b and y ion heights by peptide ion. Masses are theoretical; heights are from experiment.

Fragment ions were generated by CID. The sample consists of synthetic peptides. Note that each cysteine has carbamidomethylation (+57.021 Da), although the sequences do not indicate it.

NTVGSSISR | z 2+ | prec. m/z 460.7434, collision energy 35
705.3890 | 60 y7
606.3206 | 100 y6
549.2991 | 8 y5
403.7220 | 4 y8^2+
375.2350 | 3 y3
372.1878 | 4 b4
353.1981 | 3 y7^2+
315.1663 | 25 b3
262.1510 | 5 y2
216.0979 | 35 b2
175.1190 | 2 y1

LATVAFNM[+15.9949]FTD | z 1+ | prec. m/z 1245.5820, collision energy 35
1112.5444 | 49 b10
1061.4608 | 41 y9
1011.4968 | 21 b9
960.4131 | 39 y8
864.4284 | 30 b8
861.3447 | 100 y7
790.3076 | 83 y6
717.3930 | 7 b7
643.2392 | 49 y5
603.3501 | 10 b6
529.1963 | 16 y4
456.2816 | 2 b5

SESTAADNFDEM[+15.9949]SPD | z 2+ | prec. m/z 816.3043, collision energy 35
1401.5111 | 70 b13
1328.4948 | 13 y12
1314.4790 | 37 b12
1227.4470 | 20 y11
1167.4436 | 14 b11
1156.4099 | 57 y10
1085.3728 | 100 y9
1038.4010 | 24 b10
970.3458 | 53 y8
923.3741 | 43 b9
856.3029 | 47 y7
776.3057 | 33 b8
709.2345 | 66 y6
662.2628 | 34 b7
594.2076 | 21 y5
547.2358 | 33 b6
476.1987 | 11 b5
465.1650 | 12 y4
405.1616 | 7 b4
318.1296 | 21 y3
304.1139 | 4 b3
231.0975 | 11 y2

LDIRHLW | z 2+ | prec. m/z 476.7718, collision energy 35
839.4523 | 2 y6
748.4464 | 36 b6
724.4253 | 7 y5
635.3624 | 27 b5
611.3412 | 3 y4
498.3035 | 5 b4
455.2401 | 40 y3
420.2298 | 22 y6^2+
374.7269 | 41 b6^2+
362.7163 | 100 y5^2+
342.2024 | 6 b3
318.1812 | 26 y2
306.1743 | 4 y4^2+
249.6554 | 2 b4^2+
229.1183 | 7 b2
205.0972 | 30 y1

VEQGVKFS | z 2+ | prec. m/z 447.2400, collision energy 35
794.4043 | 8 y7
788.4301 | 23 b7
665.3617 | 100 y6
641.3617 | 26 b6
537.3031 | 69 y5
513.2667 | 36 b5
480.2816 | 8 y4
414.1983 | 7 b4
397.7058 | 8 y7^2+
394.7187 | 19 b7^2+
381.2133 | 66 y3
357.1768 | 27 b3
333.1845 | 39 y6^2+
321.1845 | 2 b6^2+
253.1183 | 35 y2
229.1183 | 76 b2

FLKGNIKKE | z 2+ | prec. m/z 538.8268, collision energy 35
929.5931 | 2 b8
816.4938 | 30 y7
801.4981 | 41 b7
688.3988 | 34 y6
673.4032 | 20 b6
631.3774 | 3 y5
560.3191 | 3 b5
517.3344 | 11 y4
465.2926 | 100 y8^2+
446.2762 | 4 b4
408.7505 | 48 y7^2+
404.2504 | 9 y3
401.2527 | 2 b7^2+
389.2547 | 1 b3
344.7030 | 2 y6^2+
276.1554 | 23 y2
261.1598 | 5 b2
259.1708 | 4 y4^2+

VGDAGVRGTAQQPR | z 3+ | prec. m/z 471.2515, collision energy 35
757.3951 | 1 y7
656.8395 | 100 y13^2+
628.3287 | 82 y12^2+
619.3178 | 6 b13^2+
599.3260 | 3 y5
570.7914 | 33 b12^2+
535.2967 | 54 y10^2+
528.2889 | 5 y4
506.7621 | 12 b11^2+
499.2511 | 2 b6
457.2518 | 5 y8^2+
442.7329 | 5 b10^2+
407.2143 | 3 b9^2+
400.1827 | 6 b5
343.1612 | 9 b4
328.1797 | 2 b7^2+
272.1717 | 13 y2
157.0972 | 6 b2

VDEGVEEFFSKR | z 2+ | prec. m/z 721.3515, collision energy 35
1342.6273 | 2 y11
1267.5841 | 7 b11
1227.6005 | 6 y10
1139.4891 | 3 b10
1098.5579 | 17 y9
1052.4572 | 4 b9
1041.5364 | 9 y8
942.4680 | 73 y7
905.3887 | 5 b8
813.4254 | 31 y6
758.3203 | 6 b7
684.3828 | 32 y5
671.8173 | 25 y11^2+
634.2957 | 2 b11^2+
629.2777 | 8 b6
614.3038 | 100 y10^2+
549.7825 | 29 y9^2+
537.3143 | 21 y4
521.2719 | 11 y8^2+
500.2351 | 6 b5
471.7376 | 3 y7^2+
407.2163 | 2 y6^2+
401.1667 | 11 b4
390.2459 | 12 y3
344.1452 | 3 b3
303.2139 | 7 y2
215.1026 | 4 b2

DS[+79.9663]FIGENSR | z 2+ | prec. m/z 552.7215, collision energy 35
843.2921 | 2 b7
822.4105 | 5 y7
729.2491 | 2 b6
675.3420 | 20 y6
600.2065 | 1 b5
562.2579 | 100 y5
543.1851 | 38 b4
505.2365 | 11 y4
495.2080 | 23 y8^2+
430.1010 | 5 b3
411.7089 | 3 y7^2+
376.1939 | 17 y3
283.0326 | 3 b2
262.1510 | 3 y2

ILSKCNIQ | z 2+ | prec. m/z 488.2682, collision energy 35
862.4451 | 3 y7
829.4600 | 54 b7
749.3610 | 100 y6
716.3760 | 9 b6
662.3290 | 6 y5
602.3331 | 4 b5
534.2341 | 3 y4
442.3024 | 4 b4
431.7262 | 17 y7^2+
415.2336 | 9 b7^2+
375.1842 | 22 y6^2+
374.2034 | 3 y3
358.6916 | 3 b6^2+
314.2074 | 4 b3
260.1605 | 4 y2
227.1754 | 28 b2
147.0764 | 8 y1

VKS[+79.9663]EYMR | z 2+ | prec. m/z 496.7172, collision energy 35
818.3154 | 1 b6
765.2637 | 9 y5
598.2654 | 4 y4
469.2228 | 4 y3
447.1830 | 100 y6^2+
306.1594 | 2 y2
228.1707 | 5 b2
175.1190 | 1 y1

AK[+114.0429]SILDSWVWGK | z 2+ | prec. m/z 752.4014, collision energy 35
1357.6899 | 3 b11
1300.6685 | 24 b10
1190.6205 | 100 y10
1114.5891 | 41 b9
1103.5884 | 36 y9
1015.5207 | 13 b8
990.5043 | 59 y8
877.4203 | 52 y7
829.4414 | 7 b7
762.3933 | 24 y6
742.4094 | 24 b6
716.8828 | 10 y11^2+
679.3486 | 3 b11^2+
675.3613 | 11 y5
650.8379 | 2 b10^2+
627.3824 | 20 b5
595.8138 | 1 y10^2+
557.7982 | 2 b9^2+
552.2979 | 1 y9^2+
514.2984 | 12 b4
508.2640 | 1 b8^2+
489.2820 | 18 y4
401.2143 | 13 b3
390.2136 | 39 y3
371.7083 | 1 b6^2+
314.1823 | 24 b2

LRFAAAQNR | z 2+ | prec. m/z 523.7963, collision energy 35
872.4737 | 20 b8
777.4002 | 100 y7
758.4308 | 29 b7
630.3318 | 69 y6
559.2947 | 49 y5
488.2576 | 36 y4
467.2543 | 10 y8^2+
436.7405 | 7 b8^2+
417.2205 | 13 y3
389.2037 | 2 y7^2+
379.7190 | 2 b7^2+
315.6695 | 4 y6^2+
289.1619 | 6 y2
270.1924 | 25 b2
244.6526 | 2 b4^2+
244.6324 | 3 y4^2+
175.1190 | 11 y1